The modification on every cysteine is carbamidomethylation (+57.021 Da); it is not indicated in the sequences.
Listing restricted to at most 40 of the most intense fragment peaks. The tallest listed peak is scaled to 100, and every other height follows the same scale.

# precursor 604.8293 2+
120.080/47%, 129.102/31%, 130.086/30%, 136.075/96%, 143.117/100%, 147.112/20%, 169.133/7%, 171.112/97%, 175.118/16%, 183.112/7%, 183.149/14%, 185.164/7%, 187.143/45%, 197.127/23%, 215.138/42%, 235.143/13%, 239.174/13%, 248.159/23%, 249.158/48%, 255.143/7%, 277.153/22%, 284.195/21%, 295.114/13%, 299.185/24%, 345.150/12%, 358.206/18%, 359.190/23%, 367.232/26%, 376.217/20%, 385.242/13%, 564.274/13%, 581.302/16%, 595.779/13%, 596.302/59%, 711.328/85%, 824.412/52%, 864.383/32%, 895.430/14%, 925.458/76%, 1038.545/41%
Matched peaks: 147.11: y1; 248.16: y2; 376.22: y3; 596.30: y5; 711.33: y6; 824.41: y7; 925.46: y8; 1038.55: y9; 171.11: b2; 284.20: b3; 385.24: b4; 129.10: y1-H2O; 130.09: y1-NH3; 358.21: y3-H2O; 359.19: y3-NH3; 367.23: b4-H2O; 143.12: a2; 187.14: internal-LT-CO; 197.13: internal-LT-H2O; 215.14: internal-LT; 136.08: immonium Y
Hits:
1. AVLTIDGYQTK (0.99)
Formula: C54H89N13O18 | Theoretical neutral mass: 1207.6449 Da | Error: -0.7 ppm | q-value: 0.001 | Observed mass: 1207.644 Da | Order not shown by the fragments: A1-V2, G7-Y8

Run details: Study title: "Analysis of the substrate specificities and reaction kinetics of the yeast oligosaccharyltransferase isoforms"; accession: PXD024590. The sample was sourced from Saccharomyces cerevisiae. Sample conditions: strain: BY4742 derivative; material: purified oligosaccharyltransferase complex; genotype: OST3 complex only (ost6 deletion, OST3 overexpression, OST4-1D4 tag); extract: tryptic peptides, EndoH deglycosylated. The digestion used trypsin. These are HCD spectra acquired on Q Exactive.